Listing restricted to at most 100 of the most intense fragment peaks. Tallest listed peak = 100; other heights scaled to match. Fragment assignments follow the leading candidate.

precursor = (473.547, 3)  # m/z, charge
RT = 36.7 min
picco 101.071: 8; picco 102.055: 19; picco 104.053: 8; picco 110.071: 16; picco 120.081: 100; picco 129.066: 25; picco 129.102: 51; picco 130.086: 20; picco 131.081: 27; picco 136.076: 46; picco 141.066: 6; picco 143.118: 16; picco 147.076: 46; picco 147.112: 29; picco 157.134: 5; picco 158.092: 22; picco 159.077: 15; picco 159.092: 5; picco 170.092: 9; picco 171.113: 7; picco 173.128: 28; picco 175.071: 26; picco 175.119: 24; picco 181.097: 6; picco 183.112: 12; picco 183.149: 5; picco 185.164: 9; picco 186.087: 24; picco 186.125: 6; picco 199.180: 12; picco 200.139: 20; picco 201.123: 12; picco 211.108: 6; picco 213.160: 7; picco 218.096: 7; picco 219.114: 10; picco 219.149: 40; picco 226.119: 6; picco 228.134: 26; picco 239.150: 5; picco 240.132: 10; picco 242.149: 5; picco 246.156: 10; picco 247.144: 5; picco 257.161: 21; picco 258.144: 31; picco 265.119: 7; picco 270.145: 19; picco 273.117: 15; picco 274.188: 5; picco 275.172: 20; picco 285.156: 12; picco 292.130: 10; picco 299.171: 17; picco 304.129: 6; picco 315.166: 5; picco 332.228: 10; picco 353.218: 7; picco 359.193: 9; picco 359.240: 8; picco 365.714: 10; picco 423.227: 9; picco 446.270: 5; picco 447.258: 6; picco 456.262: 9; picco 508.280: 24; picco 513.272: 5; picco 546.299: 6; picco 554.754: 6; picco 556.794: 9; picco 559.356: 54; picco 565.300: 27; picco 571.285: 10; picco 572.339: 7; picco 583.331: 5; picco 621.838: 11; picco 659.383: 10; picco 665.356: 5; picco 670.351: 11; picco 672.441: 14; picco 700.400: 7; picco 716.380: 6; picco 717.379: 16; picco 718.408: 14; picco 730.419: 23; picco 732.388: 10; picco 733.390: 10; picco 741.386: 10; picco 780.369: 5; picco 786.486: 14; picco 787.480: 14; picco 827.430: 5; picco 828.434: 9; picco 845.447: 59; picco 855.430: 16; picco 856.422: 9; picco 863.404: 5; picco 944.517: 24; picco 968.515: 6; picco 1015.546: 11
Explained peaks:
104.053: immonium M
120.081: immonium F
129.102: y1-H2O
130.086: y1-NH3
147.112: y1
159.092: immonium W
219.149: a2
247.144: b2
332.228: y3
447.258: y4
780.369: y6
863.404: y7-CH4SO
What it could be:
- FVNMM[+15.9949]M[+15.9949]WDGKK, leaning
- FVNM[+15.9949]MM[+15.9949]WDGKK, doubtful
Same sequence; the site is what is uncertain.
Another precursor seems to contribute: SANISLIAR [z=2] - b2 159.077, y1 175.119, y2 246.156, b3 273.117, y3 359.240, y5 559.356, y6 672.441, y7 786.486

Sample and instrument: Organism of origin: Maribacter sp. MAR_2009_72. Sample conditions: strain: MAR_2009_72 (DSM 29384); material: cells; medium: HaHa_100V with 0.3 g/L casamino acids; treatment: galactose; dose: 2 g/L; time: harvest at OD600 0.25. Protease: trypsin. Setup: Q Exactive HF, HCD.